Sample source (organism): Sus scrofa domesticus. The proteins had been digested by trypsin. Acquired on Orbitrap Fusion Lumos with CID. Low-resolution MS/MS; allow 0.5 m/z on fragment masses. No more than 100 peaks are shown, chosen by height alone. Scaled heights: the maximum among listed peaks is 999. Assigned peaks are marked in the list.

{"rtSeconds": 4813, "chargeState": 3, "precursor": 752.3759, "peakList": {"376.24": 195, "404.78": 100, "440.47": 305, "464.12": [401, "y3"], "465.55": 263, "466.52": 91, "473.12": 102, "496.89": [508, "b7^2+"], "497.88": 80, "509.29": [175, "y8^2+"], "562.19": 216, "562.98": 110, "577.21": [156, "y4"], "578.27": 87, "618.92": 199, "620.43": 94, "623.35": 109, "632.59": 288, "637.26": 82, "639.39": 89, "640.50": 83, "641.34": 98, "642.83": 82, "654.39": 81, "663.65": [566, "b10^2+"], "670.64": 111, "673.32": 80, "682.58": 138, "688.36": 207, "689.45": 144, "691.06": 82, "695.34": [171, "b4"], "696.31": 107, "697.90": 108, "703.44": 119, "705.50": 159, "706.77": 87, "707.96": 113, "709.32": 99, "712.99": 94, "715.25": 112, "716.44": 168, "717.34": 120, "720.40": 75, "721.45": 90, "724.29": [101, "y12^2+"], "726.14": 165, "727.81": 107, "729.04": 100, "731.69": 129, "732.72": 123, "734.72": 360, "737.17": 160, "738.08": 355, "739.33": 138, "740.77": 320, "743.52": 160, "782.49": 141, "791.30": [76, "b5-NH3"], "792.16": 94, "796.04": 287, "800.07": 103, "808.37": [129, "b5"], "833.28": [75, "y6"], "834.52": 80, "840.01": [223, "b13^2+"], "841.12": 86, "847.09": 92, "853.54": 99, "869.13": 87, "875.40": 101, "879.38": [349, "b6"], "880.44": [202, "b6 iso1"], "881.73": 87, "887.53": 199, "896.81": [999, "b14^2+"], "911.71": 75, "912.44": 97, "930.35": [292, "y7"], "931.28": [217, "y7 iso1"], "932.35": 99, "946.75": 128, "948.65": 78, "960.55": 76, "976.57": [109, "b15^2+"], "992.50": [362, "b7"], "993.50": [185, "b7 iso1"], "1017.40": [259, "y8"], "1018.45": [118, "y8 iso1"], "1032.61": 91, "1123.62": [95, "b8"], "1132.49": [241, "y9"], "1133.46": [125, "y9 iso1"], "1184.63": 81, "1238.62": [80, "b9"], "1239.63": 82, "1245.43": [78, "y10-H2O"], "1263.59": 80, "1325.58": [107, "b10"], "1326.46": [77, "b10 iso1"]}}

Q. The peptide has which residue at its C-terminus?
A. R, that is, arginine.

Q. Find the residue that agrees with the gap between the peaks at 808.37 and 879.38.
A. The residue matching the gap of 71.01 is alanine (A), residue mass 71.04.

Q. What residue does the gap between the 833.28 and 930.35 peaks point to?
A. Between the peaks lies a gap of 97.07, matching proline (P), for which the residue mass is 97.05.

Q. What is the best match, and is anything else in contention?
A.
1) [TMT6plex]-FFGNLAIMDSPQQIC[Carbamidomethyl]ER (confidence 99%)

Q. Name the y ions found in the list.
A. y3, y4, y6, y7, y8, y9 and y12.

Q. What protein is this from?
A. 26S proteasome non-ATPase regulatory subunit 5 (PSMD5, A0A0B8S025), residues 102 to 118.

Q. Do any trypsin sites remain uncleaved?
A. No.

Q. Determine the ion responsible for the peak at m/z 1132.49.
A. The identity of the m/z 1132.49 peak is y9: the last 9 residues (DSPQQICER), charge 1+.